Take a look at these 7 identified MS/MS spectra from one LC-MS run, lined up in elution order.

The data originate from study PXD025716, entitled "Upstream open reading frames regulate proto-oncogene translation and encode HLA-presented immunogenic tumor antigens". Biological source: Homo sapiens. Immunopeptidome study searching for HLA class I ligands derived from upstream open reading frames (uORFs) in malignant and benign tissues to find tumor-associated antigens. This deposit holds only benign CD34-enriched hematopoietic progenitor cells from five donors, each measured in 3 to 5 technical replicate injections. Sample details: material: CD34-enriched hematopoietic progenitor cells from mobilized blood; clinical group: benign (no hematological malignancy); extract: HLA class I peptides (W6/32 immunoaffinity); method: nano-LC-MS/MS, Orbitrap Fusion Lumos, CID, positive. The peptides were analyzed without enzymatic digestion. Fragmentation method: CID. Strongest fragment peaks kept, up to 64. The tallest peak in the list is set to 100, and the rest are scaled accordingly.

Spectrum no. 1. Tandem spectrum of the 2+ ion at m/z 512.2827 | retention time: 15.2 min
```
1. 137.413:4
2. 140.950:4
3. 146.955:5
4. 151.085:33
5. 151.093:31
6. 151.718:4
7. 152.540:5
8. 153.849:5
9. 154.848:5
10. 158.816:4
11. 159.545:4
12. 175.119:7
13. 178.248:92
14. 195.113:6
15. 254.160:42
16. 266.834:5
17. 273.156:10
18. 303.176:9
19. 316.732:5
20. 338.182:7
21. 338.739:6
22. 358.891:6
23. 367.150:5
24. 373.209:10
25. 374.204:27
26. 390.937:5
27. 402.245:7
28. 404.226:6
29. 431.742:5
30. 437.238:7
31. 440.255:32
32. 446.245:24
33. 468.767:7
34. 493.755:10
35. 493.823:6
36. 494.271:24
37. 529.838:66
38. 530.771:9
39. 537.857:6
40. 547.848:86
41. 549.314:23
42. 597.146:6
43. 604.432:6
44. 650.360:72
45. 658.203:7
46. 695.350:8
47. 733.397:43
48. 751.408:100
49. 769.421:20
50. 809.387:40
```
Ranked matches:
1) SGKTTFVQR	0.99
Explained peaks:
```
1. 137.413:4 (?)
2. 140.950:4 (?)
3. 146.955:5 (?)
4. 151.085:33 (?)
5. 151.093:31 (?)
6. 151.718:4 (?)
7. 152.540:5 (?)
8. 153.849:5 (?)
9. 154.848:5 (?)
10. 158.816:4 (?)
11. 159.545:4 (?)
12. 175.119:7 (y1)
13. 178.248:92 (?)
14. 195.113:6 (?)
15. 254.160:42 (?)
16. 266.834:5 (?)
17. 273.156:10 (b3)
18. 303.176:9 (y2)
19. 316.732:5 (?)
20. 338.182:7 (?)
21. 338.739:6 (?)
22. 358.891:6 (?)
23. 367.150:5 (?)
24. 373.209:10 (?)
25. 374.204:27 (b4)
26. 390.937:5 (?)
27. 402.245:7 (y3)
28. 404.226:6 (?)
29. 431.742:5 (y7-NH3^2)
30. 437.238:7 (?)
31. 440.255:32 (y7^2)
32. 446.245:24 (?)
33. 468.767:7 (y8^2)
34. 493.755:10 (?)
35. 493.823:6 (?)
36. 494.271:24 (?)
37. 529.838:66 (?)
38. 530.771:9 (?)
39. 537.857:6 (?)
40. 547.848:86 (?)
41. 549.314:23 (y4)
42. 597.146:6 (?)
43. 604.432:6 (?)
44. 650.360:72 (y5)
45. 658.203:7 (?)
46. 695.350:8 (?)
47. 733.397:43 (y6-H2O)
48. 751.408:100 (y6)
49. 769.421:20 (?)
50. 809.387:40 (?)
```

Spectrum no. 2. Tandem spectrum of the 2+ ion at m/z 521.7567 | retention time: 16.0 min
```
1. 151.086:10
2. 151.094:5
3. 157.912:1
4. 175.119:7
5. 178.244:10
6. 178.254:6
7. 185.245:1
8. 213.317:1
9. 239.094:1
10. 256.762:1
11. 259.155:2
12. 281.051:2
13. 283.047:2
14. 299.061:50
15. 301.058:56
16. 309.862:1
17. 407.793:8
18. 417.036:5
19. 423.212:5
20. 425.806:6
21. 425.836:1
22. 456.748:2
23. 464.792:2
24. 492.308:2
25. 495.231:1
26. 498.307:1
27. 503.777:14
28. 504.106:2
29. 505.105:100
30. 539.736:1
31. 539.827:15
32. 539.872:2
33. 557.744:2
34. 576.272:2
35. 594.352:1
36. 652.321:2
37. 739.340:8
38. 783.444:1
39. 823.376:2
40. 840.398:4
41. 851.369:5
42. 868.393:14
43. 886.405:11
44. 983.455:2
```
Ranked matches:
1) RFYAGGSER	0.90
Explained peaks:
```
1. 151.086:10 (?)
2. 151.094:5 (?)
3. 157.912:1 (?)
4. 175.119:7 (y1)
5. 178.244:10 (?)
6. 178.254:6 (?)
7. 185.245:1 (?)
8. 213.317:1 (?)
9. 239.094:1 (?)
10. 256.762:1 (?)
11. 259.155:2 (?)
12. 281.051:2 (?)
13. 283.047:2 (?)
14. 299.061:50 (?)
15. 301.058:56 (?)
16. 309.862:1 (?)
17. 407.793:8 (?)
18. 417.036:5 (?)
19. 423.212:5 (?)
20. 425.806:6 (?)
21. 425.836:1 (?)
22. 456.748:2 (?)
23. 464.792:2 (?)
24. 492.308:2 (?)
25. 495.231:1 (?)
26. 498.307:1 (?)
27. 503.777:14 (?)
28. 504.106:2 (?)
29. 505.105:100 (?)
30. 539.736:1 (?)
31. 539.827:15 (?)
32. 539.872:2 (?)
33. 557.744:2 (?)
34. 576.272:2 (y6)
35. 594.352:1 (?)
36. 652.321:2 (b6)
37. 739.340:8 (?)
38. 783.444:1 (?)
39. 823.376:2 (?)
40. 840.398:4 (a8)
41. 851.369:5 (b8-NH3)
42. 868.393:14 (b8)
43. 886.405:11 (y8)
44. 983.455:2 (?)
```

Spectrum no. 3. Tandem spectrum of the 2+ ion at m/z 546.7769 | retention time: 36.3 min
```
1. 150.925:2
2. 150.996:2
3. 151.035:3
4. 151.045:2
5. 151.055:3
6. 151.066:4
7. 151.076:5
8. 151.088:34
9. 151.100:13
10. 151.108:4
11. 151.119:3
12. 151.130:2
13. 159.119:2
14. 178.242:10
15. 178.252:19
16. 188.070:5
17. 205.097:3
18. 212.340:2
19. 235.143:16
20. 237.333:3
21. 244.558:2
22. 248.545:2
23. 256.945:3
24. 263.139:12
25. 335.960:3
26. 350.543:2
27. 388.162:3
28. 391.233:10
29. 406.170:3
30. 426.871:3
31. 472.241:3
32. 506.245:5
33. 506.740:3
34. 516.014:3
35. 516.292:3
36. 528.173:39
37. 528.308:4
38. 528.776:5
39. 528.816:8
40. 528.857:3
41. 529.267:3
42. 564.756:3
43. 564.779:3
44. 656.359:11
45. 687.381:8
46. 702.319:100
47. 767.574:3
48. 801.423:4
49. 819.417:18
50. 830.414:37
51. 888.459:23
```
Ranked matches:
1) VYKPAQNSW	0.99
Explained peaks:
```
1. 150.925:2 (?)
2. 150.996:2 (?)
3. 151.035:3 (?)
4. 151.045:2 (?)
5. 151.055:3 (?)
6. 151.066:4 (?)
7. 151.076:5 (?)
8. 151.088:34 (?)
9. 151.100:13 (?)
10. 151.108:4 (?)
11. 151.119:3 (?)
12. 151.130:2 (?)
13. 159.119:2 (?)
14. 178.242:10 (?)
15. 178.252:19 (?)
16. 188.070:5 (?)
17. 205.097:3 (y1)
18. 212.340:2 (?)
19. 235.143:16 (a2)
20. 237.333:3 (?)
21. 244.558:2 (?)
22. 248.545:2 (?)
23. 256.945:3 (?)
24. 263.139:12 (b2)
25. 335.960:3 (?)
26. 350.543:2 (?)
27. 388.162:3 (y3-H2O)
28. 391.233:10 (b3)
29. 406.170:3 (y3)
30. 426.871:3 (?)
31. 472.241:3 (?)
32. 506.245:5 (?)
33. 506.740:3 (?)
34. 516.014:3 (?)
35. 516.292:3 (?)
36. 528.173:39 (?)
37. 528.308:4 (?)
38. 528.776:5 (?)
39. 528.816:8 (?)
40. 528.857:3 (?)
41. 529.267:3 (?)
42. 564.756:3 (?)
43. 564.779:3 (?)
44. 656.359:11 (?)
45. 687.381:8 (b6)
46. 702.319:100 (y6)
47. 767.574:3 (?)
48. 801.423:4 (b7)
49. 819.417:18 (?)
50. 830.414:37 (y7)
51. 888.459:23 (b8)
```

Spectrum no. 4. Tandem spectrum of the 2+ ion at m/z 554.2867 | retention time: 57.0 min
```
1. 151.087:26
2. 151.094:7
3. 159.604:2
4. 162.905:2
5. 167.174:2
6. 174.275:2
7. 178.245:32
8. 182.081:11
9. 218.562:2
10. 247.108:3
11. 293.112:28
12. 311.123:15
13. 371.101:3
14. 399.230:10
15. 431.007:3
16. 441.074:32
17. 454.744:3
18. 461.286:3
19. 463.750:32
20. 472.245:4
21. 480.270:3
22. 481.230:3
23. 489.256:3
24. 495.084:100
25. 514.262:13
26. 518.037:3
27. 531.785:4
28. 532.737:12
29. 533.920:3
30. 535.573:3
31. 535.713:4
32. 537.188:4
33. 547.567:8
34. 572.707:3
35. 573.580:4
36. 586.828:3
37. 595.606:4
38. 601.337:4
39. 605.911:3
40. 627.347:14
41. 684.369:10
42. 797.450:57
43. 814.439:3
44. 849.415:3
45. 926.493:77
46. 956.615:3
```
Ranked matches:
1) REVELGLEY	0.95
Explained peaks:
```
1. 151.087:26 (?)
2. 151.094:7 (?)
3. 159.604:2 (?)
4. 162.905:2 (?)
5. 167.174:2 (?)
6. 174.275:2 (?)
7. 178.245:32 (?)
8. 182.081:11 (y1)
9. 218.562:2 (?)
10. 247.108:3 (?)
11. 293.112:28 (y2-H2O)
12. 311.123:15 (y2)
13. 371.101:3 (?)
14. 399.230:10 (b7^2)
15. 431.007:3 (?)
16. 441.074:32 (?)
17. 454.744:3 (b8-H2O^2)
18. 461.286:3 (?)
19. 463.750:32 (b8^2)
20. 472.245:4 (?)
21. 480.270:3 (?)
22. 481.230:3 (y4)
23. 489.256:3 (?)
24. 495.084:100 (?)
25. 514.262:13 (b4)
26. 518.037:3 (?)
27. 531.785:4 (?)
28. 532.737:12 (?)
29. 533.920:3 (?)
30. 535.573:3 (?)
31. 535.713:4 (?)
32. 537.188:4 (?)
33. 547.567:8 (?)
34. 572.707:3 (?)
35. 573.580:4 (?)
36. 586.828:3 (?)
37. 595.606:4 (?)
38. 601.337:4 (?)
39. 605.911:3 (?)
40. 627.347:14 (b5)
41. 684.369:10 (b6)
42. 797.450:57 (b7)
43. 814.439:3 (?)
44. 849.415:3 (?)
45. 926.493:77 (b8)
46. 956.615:3 (?)
```

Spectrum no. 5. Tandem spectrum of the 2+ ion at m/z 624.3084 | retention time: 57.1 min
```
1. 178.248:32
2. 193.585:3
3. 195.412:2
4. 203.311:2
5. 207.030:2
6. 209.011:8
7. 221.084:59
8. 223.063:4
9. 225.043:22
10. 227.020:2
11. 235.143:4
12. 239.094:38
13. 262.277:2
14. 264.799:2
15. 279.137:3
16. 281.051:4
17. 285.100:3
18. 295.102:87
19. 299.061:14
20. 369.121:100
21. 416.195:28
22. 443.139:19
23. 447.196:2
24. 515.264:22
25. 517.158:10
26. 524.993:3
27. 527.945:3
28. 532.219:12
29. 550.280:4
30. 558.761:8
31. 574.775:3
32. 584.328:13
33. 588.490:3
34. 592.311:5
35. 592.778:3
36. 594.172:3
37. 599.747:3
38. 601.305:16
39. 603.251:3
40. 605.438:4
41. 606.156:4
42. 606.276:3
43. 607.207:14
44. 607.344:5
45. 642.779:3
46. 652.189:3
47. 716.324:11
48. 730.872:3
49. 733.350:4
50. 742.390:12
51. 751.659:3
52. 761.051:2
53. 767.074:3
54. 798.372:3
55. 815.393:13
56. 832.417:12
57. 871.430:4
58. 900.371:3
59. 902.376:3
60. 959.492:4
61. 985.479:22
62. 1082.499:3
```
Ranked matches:
1) VYNENLVHM[+15.9949]I	0.99
Explained peaks:
```
1. 178.248:32 (?)
2. 193.585:3 (?)
3. 195.412:2 (?)
4. 203.311:2 (?)
5. 207.030:2 (?)
6. 209.011:8 (?)
7. 221.084:59 (?)
8. 223.063:4 (?)
9. 225.043:22 (?)
10. 227.020:2 (?)
11. 235.143:4 (a2)
12. 239.094:38 (?)
13. 262.277:2 (?)
14. 264.799:2 (?)
15. 279.137:3 (y2)
16. 281.051:4 (?)
17. 285.100:3 (?)
18. 295.102:87 (?)
19. 299.061:14 (?)
20. 369.121:100 (?)
21. 416.195:28 (y3)
22. 443.139:19 (?)
23. 447.196:2 (?)
24. 515.264:22 (y4)
25. 517.158:10 (?)
26. 524.993:3 (?)
27. 527.945:3 (?)
28. 532.219:12 (?)
29. 550.280:4 (?)
30. 558.761:8 (b9^2)
31. 574.775:3 (y9^2)
32. 584.328:13 (?)
33. 588.490:3 (?)
34. 592.311:5 (prec-CH4SO^2)
35. 592.778:3 (?)
36. 594.172:3 (?)
37. 599.747:3 (?)
38. 601.305:16 (?)
39. 603.251:3 (?)
40. 605.438:4 (?)
41. 606.156:4 (?)
42. 606.276:3 (?)
43. 607.207:14 (?)
44. 607.344:5 (?)
45. 642.779:3 (?)
46. 652.189:3 (?)
47. 716.324:11 (b6-NH3)
48. 730.872:3 (?)
49. 733.350:4 (b6)
50. 742.390:12 (y6)
51. 751.659:3 (?)
52. 761.051:2 (?)
53. 767.074:3 (?)
54. 798.372:3 (?)
55. 815.393:13 (b7-NH3)
56. 832.417:12 (b7)
57. 871.430:4 (y7)
58. 900.371:3 (?)
59. 902.376:3 (?)
60. 959.492:4 (?)
61. 985.479:22 (y8)
62. 1082.499:3 (?)
```

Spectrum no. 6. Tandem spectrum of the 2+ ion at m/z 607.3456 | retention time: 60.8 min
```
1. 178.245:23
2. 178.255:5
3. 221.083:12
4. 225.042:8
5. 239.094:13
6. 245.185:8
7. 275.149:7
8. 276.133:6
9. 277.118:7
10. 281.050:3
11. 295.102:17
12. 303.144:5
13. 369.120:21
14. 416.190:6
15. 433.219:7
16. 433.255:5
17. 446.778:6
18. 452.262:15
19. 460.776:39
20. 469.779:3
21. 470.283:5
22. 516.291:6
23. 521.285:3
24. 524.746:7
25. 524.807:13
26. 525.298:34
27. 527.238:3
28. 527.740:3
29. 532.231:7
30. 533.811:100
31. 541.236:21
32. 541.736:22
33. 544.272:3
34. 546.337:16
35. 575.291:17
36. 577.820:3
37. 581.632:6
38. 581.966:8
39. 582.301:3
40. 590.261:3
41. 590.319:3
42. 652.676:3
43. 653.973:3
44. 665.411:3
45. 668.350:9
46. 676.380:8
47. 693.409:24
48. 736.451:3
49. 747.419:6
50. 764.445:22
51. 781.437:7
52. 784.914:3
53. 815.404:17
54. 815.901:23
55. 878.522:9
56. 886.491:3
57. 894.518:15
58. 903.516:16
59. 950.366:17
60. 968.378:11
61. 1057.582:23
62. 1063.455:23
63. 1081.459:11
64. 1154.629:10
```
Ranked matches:
1) RYLLFARQF	0.99
Explained peaks:
```
1. 178.245:23 (?)
2. 178.255:5 (?)
3. 221.083:12 (?)
4. 225.042:8 (?)
5. 239.094:13 (?)
6. 245.185:8 (?)
7. 275.149:7 (?)
8. 276.133:6 (y2-H2O)
9. 277.118:7 (y2-NH3)
10. 281.050:3 (?)
11. 295.102:17 (?)
12. 303.144:5 (b2-NH3)
13. 369.120:21 (?)
14. 416.190:6 (?)
15. 433.219:7 (y3-NH3)
16. 433.255:5 (b3)
17. 446.778:6 (?)
18. 452.262:15 (b7-NH3^2)
19. 460.776:39 (b7^2)
20. 469.779:3 (?)
21. 470.283:5 (?)
22. 516.291:6 (b8-NH3^2)
23. 521.285:3 (y4)
24. 524.746:7 (?)
25. 524.807:13 (b8^2)
26. 525.298:34 (?)
27. 527.238:3 (?)
28. 527.740:3 (?)
29. 532.231:7 (?)
30. 533.811:100 (?)
31. 541.236:21 (?)
32. 541.736:22 (?)
33. 544.272:3 (?)
34. 546.337:16 (b4)
35. 575.291:17 (?)
36. 577.820:3 (?)
37. 581.632:6 (?)
38. 581.966:8 (?)
39. 582.301:3 (?)
40. 590.261:3 (?)
41. 590.319:3 (?)
42. 652.676:3 (?)
43. 653.973:3 (?)
44. 665.411:3 (a5)
45. 668.350:9 (y5)
46. 676.380:8 (b5-NH3)
47. 693.409:24 (b5)
48. 736.451:3 (a6)
49. 747.419:6 (b6-NH3)
50. 764.445:22 (b6)
51. 781.437:7 (y6)
52. 784.914:3 (?)
53. 815.404:17 (?)
54. 815.901:23 (?)
55. 878.522:9 (?)
56. 886.491:3 (?)
57. 894.518:15 (y7)
58. 903.516:16 (b7-NH3)
59. 950.366:17 (?)
60. 968.378:11 (?)
61. 1057.582:23 (y8)
62. 1063.455:23 (?)
63. 1081.459:11 (?)
64. 1154.629:10 (?)
```

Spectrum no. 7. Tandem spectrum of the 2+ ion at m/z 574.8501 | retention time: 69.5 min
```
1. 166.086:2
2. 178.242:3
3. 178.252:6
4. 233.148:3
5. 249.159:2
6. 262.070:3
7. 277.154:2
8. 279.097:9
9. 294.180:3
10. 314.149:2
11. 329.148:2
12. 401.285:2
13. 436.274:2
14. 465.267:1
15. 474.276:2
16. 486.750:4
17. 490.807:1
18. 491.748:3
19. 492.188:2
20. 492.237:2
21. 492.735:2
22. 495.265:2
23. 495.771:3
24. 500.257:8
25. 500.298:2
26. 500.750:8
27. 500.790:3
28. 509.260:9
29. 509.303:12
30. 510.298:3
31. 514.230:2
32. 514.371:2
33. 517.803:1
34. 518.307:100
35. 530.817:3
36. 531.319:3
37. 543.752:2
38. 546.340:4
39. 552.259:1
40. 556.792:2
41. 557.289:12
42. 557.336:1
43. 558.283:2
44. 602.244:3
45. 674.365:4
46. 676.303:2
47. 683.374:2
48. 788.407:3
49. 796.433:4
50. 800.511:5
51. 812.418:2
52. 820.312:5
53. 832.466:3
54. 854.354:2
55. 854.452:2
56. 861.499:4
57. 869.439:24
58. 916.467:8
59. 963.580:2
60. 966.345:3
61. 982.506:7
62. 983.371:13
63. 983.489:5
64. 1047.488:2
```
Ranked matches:
1) APYFRLLRL	0.90
Explained peaks:
```
1. 166.086:2 (?)
2. 178.242:3 (?)
3. 178.252:6 (?)
4. 233.148:3 (?)
5. 249.159:2 (?)
6. 262.070:3 (?)
7. 277.154:2 (?)
8. 279.097:9 (?)
9. 294.180:3 (?)
10. 314.149:2 (b3-H2O)
11. 329.148:2 (?)
12. 401.285:2 (y3)
13. 436.274:2 (?)
14. 465.267:1 (?)
15. 474.276:2 (?)
16. 486.750:4 (?)
17. 490.807:1 (y7^2)
18. 491.748:3 (?)
19. 492.188:2 (?)
20. 492.237:2 (?)
21. 492.735:2 (?)
22. 495.265:2 (?)
23. 495.771:3 (?)
24. 500.257:8 (?)
25. 500.298:2 (b8-H2O^2)
26. 500.750:8 (?)
27. 500.790:3 (b8-NH3^2)
28. 509.260:9 (?)
29. 509.303:12 (b8^2)
30. 510.298:3 (?)
31. 514.230:2 (?)
32. 514.371:2 (y4)
33. 517.803:1 (?)
34. 518.307:100 (?)
35. 530.817:3 (y8-NH3^2)
36. 531.319:3 (y8-NH3^2 isotope)
37. 543.752:2 (?)
38. 546.340:4 (?)
39. 552.259:1 (?)
40. 556.792:2 (?)
41. 557.289:12 (?)
42. 557.336:1 (?)
43. 558.283:2 (?)
44. 602.244:3 (?)
45. 674.365:4 (?)
46. 676.303:2 (?)
47. 683.374:2 (?)
48. 788.407:3 (?)
49. 796.433:4 (?)
50. 800.511:5 (y6-NH3)
51. 812.418:2 (?)
52. 820.312:5 (?)
53. 832.466:3 (?)
54. 854.354:2 (?)
55. 854.452:2 (?)
56. 861.499:4 (b7)
57. 869.439:24 (?)
58. 916.467:8 (?)
59. 963.580:2 (y7-NH3)
60. 966.345:3 (?)
61. 982.506:7 (?)
62. 983.371:13 (?)
63. 983.489:5 (?)
64. 1047.488:2 (?)
```